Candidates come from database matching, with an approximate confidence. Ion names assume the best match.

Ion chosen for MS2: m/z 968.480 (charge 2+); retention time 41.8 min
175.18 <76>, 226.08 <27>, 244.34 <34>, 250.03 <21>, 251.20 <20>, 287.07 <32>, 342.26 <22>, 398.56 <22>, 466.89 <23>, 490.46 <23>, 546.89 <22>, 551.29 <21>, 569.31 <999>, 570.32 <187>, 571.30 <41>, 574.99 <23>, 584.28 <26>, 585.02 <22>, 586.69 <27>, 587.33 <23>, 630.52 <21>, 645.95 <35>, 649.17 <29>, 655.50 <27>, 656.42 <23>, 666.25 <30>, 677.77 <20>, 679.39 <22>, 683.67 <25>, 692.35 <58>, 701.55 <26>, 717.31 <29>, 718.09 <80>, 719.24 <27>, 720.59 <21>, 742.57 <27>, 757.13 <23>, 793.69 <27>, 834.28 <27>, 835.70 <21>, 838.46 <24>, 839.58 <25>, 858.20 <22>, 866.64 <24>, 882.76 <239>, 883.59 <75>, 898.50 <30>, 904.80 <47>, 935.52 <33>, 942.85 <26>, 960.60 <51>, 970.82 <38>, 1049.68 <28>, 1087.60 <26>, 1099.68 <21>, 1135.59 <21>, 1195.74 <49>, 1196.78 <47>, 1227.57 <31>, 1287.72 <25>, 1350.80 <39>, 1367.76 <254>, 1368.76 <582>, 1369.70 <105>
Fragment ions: 175.18 y1+, 569.31 y5+, 838.46 y8+, 882.76 y17++, 701.55 b8+, 1195.74 b12+, 1367.76 b14+, 551.29 y5-H2O+, 584.28 b7-H2O+, 1350.80 b14-NH3+, 570.32 y5+ isotope
Ranking:
1) GDGSADVVQIRPGDPAPER (high)
Modifications: none | Share of listed intensity explained: 47% | Bond coverage: 6 of 18 | Order not shown by the fragments: G1-D2, G3-V8, Q9-R11, G13-D14, P15-E18

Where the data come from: The specimen is from Methylorubrum extorquens PA1. Sample details: strain: PA1; material: bacterial cells. Protein cleavage by trypsin. Fragmentation: HCD; instrument: Orbitrap Fusion. MS2 resolution: low (0.5 m/z tolerance).